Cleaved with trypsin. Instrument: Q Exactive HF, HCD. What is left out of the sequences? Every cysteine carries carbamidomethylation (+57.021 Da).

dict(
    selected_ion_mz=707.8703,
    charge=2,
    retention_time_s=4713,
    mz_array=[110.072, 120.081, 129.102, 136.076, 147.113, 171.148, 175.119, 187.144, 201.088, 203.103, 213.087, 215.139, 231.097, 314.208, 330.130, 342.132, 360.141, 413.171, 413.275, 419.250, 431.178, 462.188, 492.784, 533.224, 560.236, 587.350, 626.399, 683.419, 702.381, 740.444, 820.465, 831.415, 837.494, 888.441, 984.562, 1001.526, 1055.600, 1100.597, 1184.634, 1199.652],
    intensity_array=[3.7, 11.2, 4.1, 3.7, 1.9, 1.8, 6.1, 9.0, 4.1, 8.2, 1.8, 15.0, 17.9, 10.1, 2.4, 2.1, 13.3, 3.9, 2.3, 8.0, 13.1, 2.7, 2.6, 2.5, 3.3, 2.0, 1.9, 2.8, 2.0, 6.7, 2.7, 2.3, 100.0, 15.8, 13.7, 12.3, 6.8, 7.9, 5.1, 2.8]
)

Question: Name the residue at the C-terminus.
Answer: Arginine, symbol R.

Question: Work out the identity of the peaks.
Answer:
ion	m/z
imm F	120.08
y1	175.12
int. EA	201.09
a2	203.10
b2-H2O	213.09
b2	231.10
int. EEA	330.13
b3-H2O	342.13
b3	360.14
b4-H2O	413.17
y9(2+)	419.25
b4	431.18
y10(2+)	492.78
b5-H2O	560.24
y6	626.40
y7	683.42
y8	740.44
y9-NH3	820.47
y9	837.49
y10	984.56
y11	1055.60
y12	1184.63

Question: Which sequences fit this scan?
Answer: TEEAFPGGPLGALR
Match probability: 99%
Close rivals: none

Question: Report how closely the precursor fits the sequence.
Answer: The error is +0.6 ppm, given a calculated m/z of 707.8699.

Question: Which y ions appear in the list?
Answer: y1, y6, y7, y8, y9, y10, y11 and y12.

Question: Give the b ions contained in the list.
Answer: b2, b3 and b4.